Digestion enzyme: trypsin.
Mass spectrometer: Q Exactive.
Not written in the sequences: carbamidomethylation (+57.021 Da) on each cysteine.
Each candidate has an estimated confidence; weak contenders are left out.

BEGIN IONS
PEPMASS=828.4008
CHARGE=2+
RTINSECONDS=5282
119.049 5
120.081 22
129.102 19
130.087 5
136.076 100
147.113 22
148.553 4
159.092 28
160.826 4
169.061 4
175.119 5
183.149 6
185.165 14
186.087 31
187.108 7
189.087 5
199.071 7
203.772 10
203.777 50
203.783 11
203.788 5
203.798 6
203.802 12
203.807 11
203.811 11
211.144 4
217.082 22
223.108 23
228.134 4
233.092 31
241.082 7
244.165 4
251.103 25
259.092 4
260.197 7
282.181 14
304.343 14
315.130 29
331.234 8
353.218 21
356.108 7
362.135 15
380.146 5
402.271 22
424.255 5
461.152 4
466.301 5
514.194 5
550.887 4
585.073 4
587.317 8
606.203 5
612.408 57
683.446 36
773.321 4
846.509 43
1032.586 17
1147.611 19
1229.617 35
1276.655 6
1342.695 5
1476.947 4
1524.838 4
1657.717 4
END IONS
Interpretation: YSEEDWYAPIAALK
Probability correct: 0.99
Modified residues: none; Molecular formula: C78H110N16O24; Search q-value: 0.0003; Measured neutral mass: 1654.787 Da; Specificity: one end was not made by the enzyme
Peak identities:
147.113	y1
260.197	y2
331.234	y3
402.271	y4
612.408	y6
683.446	y7
846.509	y8
1032.586	y9
1147.611	y10
1276.655	y11
251.103	b2
380.146	b3
129.102	y1-H2O
130.087	y1-NH3
233.092	b2-H2O
362.135	b3-H2O
606.203	b5-H2O
223.108	a2
183.149	int(PI-CO)
189.087	int(SE-CO)
199.071	int(SE-H2O)
211.144	int(PI)
217.082	int(SE)
241.082	int(EE-H2O)
259.092	int(EE)
282.181	int(API)
353.218	int(APIA)
461.152	int(SEED)
466.301	int(PIAAL)
136.076	immonium Y
159.092	immonium W